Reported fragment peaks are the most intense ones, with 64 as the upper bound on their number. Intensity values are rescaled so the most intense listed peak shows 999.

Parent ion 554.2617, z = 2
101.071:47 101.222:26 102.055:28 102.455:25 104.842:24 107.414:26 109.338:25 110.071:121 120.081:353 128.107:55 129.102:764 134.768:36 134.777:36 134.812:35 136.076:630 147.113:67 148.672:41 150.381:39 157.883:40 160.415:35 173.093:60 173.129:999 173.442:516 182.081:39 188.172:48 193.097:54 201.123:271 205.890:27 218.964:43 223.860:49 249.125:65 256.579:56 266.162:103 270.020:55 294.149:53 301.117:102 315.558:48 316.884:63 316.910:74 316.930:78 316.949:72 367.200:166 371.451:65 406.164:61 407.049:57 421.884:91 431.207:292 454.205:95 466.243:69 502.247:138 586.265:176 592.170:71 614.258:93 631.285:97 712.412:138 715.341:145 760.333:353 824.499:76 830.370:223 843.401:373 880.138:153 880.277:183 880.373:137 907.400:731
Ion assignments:
294.149,y2 +KM[Oxidation]
431.207,y3 +H
502.247,y4 +A
631.285,y5 +E
760.333,y6 +E
907.400,y7 +F
454.205,y7++
201.123,b2 +SL
614.258,y5-NH3
843.401,y7-CH4SO
173.129,a2
406.164,internal-FEE
466.243,internal-EAHK
102.055,E immonium
110.071,H immonium
120.081,F immonium
Peptide call: SLFEEAHKM[Oxidation] - 0.95
Modified residues: oxidation on M9
Theoretical neutral mass: 1106.5066 Da
Precursor error: +2.0 ppm
Intensity explained: 44%
Observed mass: 1106.509 Da
Residues whose order the peaks leave open: S1-L2, K8-M9

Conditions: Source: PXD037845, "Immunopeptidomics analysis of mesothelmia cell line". The sample comes from Homo sapiens. The samples were not digested with a protease. The experiment used Orbitrap Fusion as its mass spectrometer.